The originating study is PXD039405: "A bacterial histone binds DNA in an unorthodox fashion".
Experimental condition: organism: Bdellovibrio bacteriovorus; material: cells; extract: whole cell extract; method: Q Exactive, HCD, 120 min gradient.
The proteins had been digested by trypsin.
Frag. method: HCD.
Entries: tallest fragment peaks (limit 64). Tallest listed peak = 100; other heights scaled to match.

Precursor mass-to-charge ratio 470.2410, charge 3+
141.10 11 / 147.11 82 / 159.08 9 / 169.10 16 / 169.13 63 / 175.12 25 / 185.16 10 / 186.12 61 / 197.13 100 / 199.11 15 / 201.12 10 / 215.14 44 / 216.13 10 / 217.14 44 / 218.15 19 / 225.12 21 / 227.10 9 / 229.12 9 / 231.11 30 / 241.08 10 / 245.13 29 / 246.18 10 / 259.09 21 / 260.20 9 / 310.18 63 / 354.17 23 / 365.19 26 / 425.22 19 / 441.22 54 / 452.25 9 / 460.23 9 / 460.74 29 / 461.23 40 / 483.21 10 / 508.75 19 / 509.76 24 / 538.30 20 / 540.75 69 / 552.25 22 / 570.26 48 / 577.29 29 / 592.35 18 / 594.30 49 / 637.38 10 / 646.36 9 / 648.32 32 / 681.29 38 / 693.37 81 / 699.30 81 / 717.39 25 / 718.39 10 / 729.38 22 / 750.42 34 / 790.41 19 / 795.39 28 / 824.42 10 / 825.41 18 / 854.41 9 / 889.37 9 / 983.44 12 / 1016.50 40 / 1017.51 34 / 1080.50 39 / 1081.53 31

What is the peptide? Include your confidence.
ISKPEM[Oxidation]DANFLK - 99%

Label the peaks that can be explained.
147.11 → y1 +K
260.20 → y2 +L
592.35 → y5 +ANF
854.41 → y7 +M[Oxidation]D
983.44 → y8 +E
1080.50 → y9 +P
540.75 → y9++
648.32 → y11++ +SK
201.12 → b2 +IS
790.41 → y7-CH4SO
1016.50 → y9-CH4SO
508.75 → y9-CH4SO++
824.42 → b8-CH4SO